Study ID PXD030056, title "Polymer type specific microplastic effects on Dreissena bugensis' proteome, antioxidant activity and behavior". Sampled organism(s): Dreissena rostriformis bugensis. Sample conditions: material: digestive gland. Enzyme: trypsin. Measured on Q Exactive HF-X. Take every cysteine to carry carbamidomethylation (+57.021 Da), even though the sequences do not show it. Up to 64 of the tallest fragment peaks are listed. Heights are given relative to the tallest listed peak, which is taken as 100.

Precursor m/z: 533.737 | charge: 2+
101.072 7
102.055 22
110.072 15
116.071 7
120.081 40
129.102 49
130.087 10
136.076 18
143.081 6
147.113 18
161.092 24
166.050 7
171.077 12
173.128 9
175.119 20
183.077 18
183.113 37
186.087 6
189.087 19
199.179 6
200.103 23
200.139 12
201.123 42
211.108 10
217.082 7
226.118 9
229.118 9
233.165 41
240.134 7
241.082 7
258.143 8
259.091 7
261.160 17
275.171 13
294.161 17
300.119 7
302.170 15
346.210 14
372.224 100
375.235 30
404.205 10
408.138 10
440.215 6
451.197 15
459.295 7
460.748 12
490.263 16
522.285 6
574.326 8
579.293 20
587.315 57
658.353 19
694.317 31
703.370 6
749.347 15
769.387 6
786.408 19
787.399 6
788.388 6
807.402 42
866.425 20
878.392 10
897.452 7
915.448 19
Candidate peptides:
* TSEDFDPGAK [firm, 99%]
Calculated mass: 1065.4615 Da; Share of listed intensity explained: 37%; Bond coverage: 5 of 9; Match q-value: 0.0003; Residues the ladder does not order: T1-S2, D4-D6, G8-A9
What each peak is: 147.113 = y1 | 275.171 = y3 | 372.224 = y4 | 749.347 = y7 | 878.392 = y8 | 189.087 = b2 | 129.102 = y1-H2O | 130.087 = y1-NH3 | 200.139 = y2-H2O | 201.123 = y2-NH3 | 258.143 = y3-NH3 | 171.077 = b2-H2O | 300.119 = b3-H2O | 161.092 = a2 | 226.118 = internal PGA | 102.055 = Imm-E | 120.081 = Imm-F
Likely interfering peptide: EVEEAKEQAPDSLR [z=3] - 175.119 = y1 | 229.118 = b2 | 375.235 = y3 | 490.263 = y4 | 587.315 = y5 | 658.353 = y6 | 786.408 = y7 | 915.448 = y8